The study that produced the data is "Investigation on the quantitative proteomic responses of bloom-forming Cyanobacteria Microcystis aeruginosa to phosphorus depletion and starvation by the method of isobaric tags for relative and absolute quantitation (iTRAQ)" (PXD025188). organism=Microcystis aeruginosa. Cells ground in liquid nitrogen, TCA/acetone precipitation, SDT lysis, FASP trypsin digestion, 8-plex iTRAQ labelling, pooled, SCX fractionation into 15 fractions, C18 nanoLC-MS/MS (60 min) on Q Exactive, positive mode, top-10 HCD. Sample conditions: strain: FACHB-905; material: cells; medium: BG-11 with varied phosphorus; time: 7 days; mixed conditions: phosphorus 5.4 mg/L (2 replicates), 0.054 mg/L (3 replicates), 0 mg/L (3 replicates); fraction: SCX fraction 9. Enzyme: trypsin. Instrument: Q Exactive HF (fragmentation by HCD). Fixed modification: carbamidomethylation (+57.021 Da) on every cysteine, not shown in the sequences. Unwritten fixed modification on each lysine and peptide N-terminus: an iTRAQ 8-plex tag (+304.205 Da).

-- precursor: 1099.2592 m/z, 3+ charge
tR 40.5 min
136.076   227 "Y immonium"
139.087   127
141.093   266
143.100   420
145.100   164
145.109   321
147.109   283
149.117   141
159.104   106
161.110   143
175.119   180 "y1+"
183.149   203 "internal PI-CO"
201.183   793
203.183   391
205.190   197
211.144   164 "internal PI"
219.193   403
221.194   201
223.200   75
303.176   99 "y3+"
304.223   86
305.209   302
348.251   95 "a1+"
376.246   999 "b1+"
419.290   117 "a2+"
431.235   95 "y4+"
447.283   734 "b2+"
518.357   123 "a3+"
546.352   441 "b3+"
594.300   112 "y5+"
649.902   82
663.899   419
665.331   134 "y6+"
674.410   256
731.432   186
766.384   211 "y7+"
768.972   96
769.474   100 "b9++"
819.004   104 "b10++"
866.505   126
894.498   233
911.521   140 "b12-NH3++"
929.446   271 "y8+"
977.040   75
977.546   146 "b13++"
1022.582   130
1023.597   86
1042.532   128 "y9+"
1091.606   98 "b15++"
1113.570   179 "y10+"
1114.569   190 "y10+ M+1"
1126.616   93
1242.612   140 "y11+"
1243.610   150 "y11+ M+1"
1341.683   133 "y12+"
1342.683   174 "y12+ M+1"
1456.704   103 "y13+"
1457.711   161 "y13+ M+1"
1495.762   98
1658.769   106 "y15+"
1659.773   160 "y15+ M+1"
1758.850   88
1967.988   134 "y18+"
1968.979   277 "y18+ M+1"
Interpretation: AAVQ[Deamidated]GYKPIVSDDVEALYTAYQAGR selected as M+1 (confidence 85%)
Modifications: deamidation on Q4 | Formula: C134[13C]14H232N36[15N]2O46 | Calculated monoisotopic mass: 3293.7393 Da | Share of listed intensity explained: 52% | Bonds covered: 18 of 24 | Protein: Amino acid transport system substrate-binding protein (MAE_57080, B0JHW8) | Organism: Microcystis aeruginosa | Precursor neutral mass: 3294.756 Da (M+1 peak) | Residues whose order the peaks leave open: Q4-K7, P8-I9, S11-D12, A23-G24